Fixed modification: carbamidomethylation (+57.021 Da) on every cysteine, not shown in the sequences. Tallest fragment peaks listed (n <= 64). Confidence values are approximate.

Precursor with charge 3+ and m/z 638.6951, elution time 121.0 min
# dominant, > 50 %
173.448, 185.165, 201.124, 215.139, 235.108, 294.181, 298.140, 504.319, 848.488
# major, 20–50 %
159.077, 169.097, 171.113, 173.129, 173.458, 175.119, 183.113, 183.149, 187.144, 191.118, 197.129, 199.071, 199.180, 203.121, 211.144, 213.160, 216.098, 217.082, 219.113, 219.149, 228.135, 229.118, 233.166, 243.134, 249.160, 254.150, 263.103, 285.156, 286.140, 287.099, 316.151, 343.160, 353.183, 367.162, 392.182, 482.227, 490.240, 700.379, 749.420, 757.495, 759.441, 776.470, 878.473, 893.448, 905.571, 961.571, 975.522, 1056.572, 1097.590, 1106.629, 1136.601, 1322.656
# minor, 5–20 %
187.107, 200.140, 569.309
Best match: LDGNILVTLGSNNVPLFK [0.90]
Mass error: +0.7 ppm | Matched intensity: 15% | Bonds covered: 5 of 17 | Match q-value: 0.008 | Precursor neutral mass: 1913.063 Da | Stretches of unproven order: L1-D2, N4-L9, G10-V14, P15-L16, F17-K18
Marked peaks: 294.18 -> y2; 504.32 -> y4; 975.52 -> y9; 229.12 -> b2; 286.14 -> b3; 201.12 -> a2

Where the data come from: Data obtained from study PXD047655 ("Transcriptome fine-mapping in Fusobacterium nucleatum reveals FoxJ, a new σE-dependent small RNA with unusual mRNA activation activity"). The sample is from Fusobacterium nucleatum subsp. nucleatum ATCC 23726. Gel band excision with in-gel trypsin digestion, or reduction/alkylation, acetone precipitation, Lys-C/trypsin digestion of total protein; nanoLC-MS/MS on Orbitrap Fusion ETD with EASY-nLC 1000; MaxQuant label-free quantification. The sample: strain: ATCC 23726; material: cells; genome: NZ_CP028109.1. Digestion enzyme: trypsin. Acquisition: HCD on Orbitrap Fusion.